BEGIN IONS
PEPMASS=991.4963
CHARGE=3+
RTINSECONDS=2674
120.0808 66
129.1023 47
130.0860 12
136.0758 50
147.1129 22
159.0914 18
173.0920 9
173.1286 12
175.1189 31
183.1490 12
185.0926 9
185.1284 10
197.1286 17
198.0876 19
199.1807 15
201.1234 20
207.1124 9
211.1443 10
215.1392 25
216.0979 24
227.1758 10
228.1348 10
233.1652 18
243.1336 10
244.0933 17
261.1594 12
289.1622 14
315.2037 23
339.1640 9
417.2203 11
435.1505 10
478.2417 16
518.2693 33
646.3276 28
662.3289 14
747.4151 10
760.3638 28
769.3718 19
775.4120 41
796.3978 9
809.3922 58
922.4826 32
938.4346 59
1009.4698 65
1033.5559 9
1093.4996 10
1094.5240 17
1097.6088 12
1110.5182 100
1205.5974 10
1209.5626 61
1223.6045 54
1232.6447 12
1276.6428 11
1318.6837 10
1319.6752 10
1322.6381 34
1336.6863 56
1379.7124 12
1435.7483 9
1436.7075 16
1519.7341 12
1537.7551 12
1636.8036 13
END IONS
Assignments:
  175.1189 y1 +R
  289.1622 y2 +N
  417.2203 y3 +Q
  518.2693 y4 +T
  646.3276 y5 +Q
  809.3922 y6 +Y
  938.4346 y7 +E
  1009.4698 y8 +A
  1110.5182 y9 +T
  1223.6045 y10 +L
  1336.6863 y11 +L
  1435.7483 y12 +V
  478.2417 b4
  662.3289 b6 +PS
  775.4120 b7 +L
  922.4826 b8 +F
  1094.5240 b10 +GD
  1209.5626 b11 +D
  1322.6381 b12 +I
  769.3718 b14++ +NT
  1636.8036 b15 +V
  1093.4996 y9-NH3
  1205.5974 y10-H2O
  1318.6837 y11-H2O
  1319.6752 y11-NH3
  1519.7341 b14-H2O
  760.3638 b14-H2O++
  747.4151 a7
  173.0920 TA internal
  173.1286 SL-CO internal
  185.0926 SP internal
  197.1286 LT-H2O internal
  198.0876 NT-H2O internal
  199.1807 LL-CO internal
  201.1234 SL internal
  215.1392 LT internal
  216.0979 NT internal
  227.1758 LL internal
  228.1348 IN internal
  233.1652 LF-CO internal
  261.1594 LF internal
  435.1505 FGDD internal
  120.0808 imm(F)
  136.0758 imm(Y)
Sequence: RFSSPSLFGDDINTVLLTAEYQTQNR [99%]
Modifications: none | Chemical formula: C130H202N36O44 | Monoisotopic mass: 2971.4676 Da | Error: -0.2 ppm | Bond coverage: 19 of 25 | Species: Gallus gallus | Measured neutral mass: 2971.467 Da | Order taken from the database: R1-S4, P5-S6, G9-D10, N13-T14

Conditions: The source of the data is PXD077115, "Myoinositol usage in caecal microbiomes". The analysed material came from Gallus gallus. The sample: material: enrichment culture cell pellet from caecal digesta; treatment: 13C-labelled myo-inositol, 1 mM; dose: 1 mM; time: 8 hour incubation; medium: anaerobic minimal medium, 39 °C. The digestion used trypsin. Precursors were fragmented using HCD; instrument: Q Exactive HF.